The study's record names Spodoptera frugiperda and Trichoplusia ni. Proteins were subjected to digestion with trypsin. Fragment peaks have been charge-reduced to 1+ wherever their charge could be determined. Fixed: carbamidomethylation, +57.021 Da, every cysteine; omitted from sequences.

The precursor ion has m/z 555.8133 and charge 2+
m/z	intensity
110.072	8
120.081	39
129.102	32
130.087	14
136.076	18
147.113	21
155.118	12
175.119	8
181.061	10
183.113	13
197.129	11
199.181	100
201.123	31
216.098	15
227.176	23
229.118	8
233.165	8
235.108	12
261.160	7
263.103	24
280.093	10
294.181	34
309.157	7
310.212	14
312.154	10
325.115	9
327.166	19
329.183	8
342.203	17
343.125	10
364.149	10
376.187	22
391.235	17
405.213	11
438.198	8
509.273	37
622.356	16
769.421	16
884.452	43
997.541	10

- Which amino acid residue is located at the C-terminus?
  Lysine, symbol K.

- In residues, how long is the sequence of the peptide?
  Peptide length = 9 residues.

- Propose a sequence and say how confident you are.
  LLDFISQFK (high, 99%)

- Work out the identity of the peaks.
  imm(F) 120.081, y1-H2O+ 129.102, y1-NH3+ 130.087, y1+ 147.113, int. IS-H2O 183.113, a2+ 199.181, int. IS 201.123, int. SQ 216.098, b2+ 227.176, int. LD 229.118, int. FI-CO 233.165, int. DF-CO 235.108, int. FI 261.160, int. DF 263.103, y2+ 294.181, int. ISQ 329.183, b3+ 342.203, int. LDF 376.187, y3-NH3+ 405.213, y4+ 509.273, y5+ 622.356, y6+ 769.421, y7+ 884.452, y8+ 997.541

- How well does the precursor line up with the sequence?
  The error is 0.0 ppm relative to the theoretical m/z of 555.8133.

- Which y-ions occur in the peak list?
  y1, y2, y4, y5, y6, y7 and y8.

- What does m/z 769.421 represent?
  Ion: y6+. m/z: 769.421. Corresponds to the last 6 residues (FISQFK), charge 1+.